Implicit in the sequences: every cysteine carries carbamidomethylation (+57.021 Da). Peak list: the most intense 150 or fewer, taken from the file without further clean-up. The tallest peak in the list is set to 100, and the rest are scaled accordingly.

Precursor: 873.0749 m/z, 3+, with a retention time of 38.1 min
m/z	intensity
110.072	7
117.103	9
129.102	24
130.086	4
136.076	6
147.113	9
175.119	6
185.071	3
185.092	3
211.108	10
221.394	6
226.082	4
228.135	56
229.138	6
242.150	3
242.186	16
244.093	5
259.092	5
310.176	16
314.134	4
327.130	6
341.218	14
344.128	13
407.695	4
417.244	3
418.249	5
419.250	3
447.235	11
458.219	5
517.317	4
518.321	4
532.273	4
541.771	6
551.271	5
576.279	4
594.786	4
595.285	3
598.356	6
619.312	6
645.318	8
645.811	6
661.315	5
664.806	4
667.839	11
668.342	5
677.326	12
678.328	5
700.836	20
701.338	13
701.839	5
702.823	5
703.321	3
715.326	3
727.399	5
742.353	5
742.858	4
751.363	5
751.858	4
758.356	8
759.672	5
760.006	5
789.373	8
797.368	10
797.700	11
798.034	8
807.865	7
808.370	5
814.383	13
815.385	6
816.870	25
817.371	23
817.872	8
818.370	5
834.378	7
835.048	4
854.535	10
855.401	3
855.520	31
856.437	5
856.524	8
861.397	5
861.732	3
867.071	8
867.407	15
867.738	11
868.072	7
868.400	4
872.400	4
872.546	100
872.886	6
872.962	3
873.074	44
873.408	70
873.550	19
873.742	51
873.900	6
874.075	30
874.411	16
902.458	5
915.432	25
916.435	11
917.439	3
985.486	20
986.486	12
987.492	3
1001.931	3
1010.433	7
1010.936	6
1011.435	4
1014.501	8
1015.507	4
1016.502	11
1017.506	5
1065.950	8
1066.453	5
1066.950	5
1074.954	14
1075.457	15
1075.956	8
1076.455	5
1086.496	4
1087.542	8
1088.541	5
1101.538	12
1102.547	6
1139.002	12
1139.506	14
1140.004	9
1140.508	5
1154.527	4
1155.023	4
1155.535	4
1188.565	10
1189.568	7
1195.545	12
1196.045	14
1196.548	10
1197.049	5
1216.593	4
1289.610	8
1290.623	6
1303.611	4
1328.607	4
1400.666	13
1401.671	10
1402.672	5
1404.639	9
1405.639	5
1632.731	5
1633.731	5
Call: VQLKEEEEPMDTSSVTHTEHYK
Estimated probability: 99%
Lower-ranked matches: nothing close
Theoretical neutral mass: 2616.2014 Da | Intensity explained: 67%
What each peak is:
ion	m/z
y1	147.113
y2	310.176
y3	447.235
y4	576.279
y5	677.326
y6	814.383
y6++	407.695
y7	915.432
y7++	458.219
y8	1014.501
y9	1101.538
y9++	551.271
y10	1188.565
y10++	594.786
y11	1289.610
y12	1404.639
y12++	702.823
y14	1632.731
y14++	816.870
y17++	1010.433
y18++	1074.954
y19++	1139.002
y19+++	759.672
y20++	1195.545
y20+++	797.368
b2	228.135
b3	341.218
b5	598.356
b6	727.399
b7	856.437
b8	985.486
b9++	541.771
b11	1328.607
b11++	664.806
b12++	715.326
b20++	1154.527
y1-H2O	129.102
y1-NH3	130.086
y14-H2O++	807.865
y18-H2O++	1065.950
b2-NH3	211.108
p-H2O+++	867.071
p-NH3+++	867.407
p+++	873.074
internal QL	242.150
internal LK	242.186
internal EE	259.092
internal PMD	344.128
imm H	110.072
imm Y	136.076
b2 isotope	229.138
y10++ isotope	595.285
y5 isotope	678.328
y12++ isotope	703.321
y19+++ isotope	760.006
y20+++ isotope	797.700
y20+++ 2nd isotope	798.034
y14-H2O++ isotope	808.370
y6 isotope	815.385
y14++ isotope	817.371
y14++ 2nd isotope	817.872
y14++ 3rd isotope	818.370
p-NH3+++ isotope	867.738
p-NH3+++ 2nd isotope	868.072
p-NH3+++ 3rd isotope	868.400
p+++ isotope	873.408
p+++ 2nd isotope	873.742
p+++ 3rd isotope	874.075
y7 isotope	916.435
y7 2nd isotope	917.439
b8 isotope	986.486
b8 2nd isotope	987.492
y17++ isotope	1010.936
y17++ 2nd isotope	1011.435
y8 isotope	1015.507
y18-H2O++ isotope	1066.453
y18-H2O++ 2nd isotope	1066.950
y18++ isotope	1075.457
y18++ 2nd isotope	1075.956
y18++ 3rd isotope	1076.455
y9 isotope	1102.547
y19++ isotope	1139.506
y19++ 2nd isotope	1140.004
y19++ 3rd isotope	1140.508
b20++ isotope	1155.023
y10 isotope	1189.568
y20++ isotope	1196.045
y20++ 2nd isotope	1196.548
y20++ 3rd isotope	1197.049
y11 isotope	1290.623
y12 isotope	1405.639
y14 isotope	1633.731

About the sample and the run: Source species: Homo sapiens. Frag. method: HCD.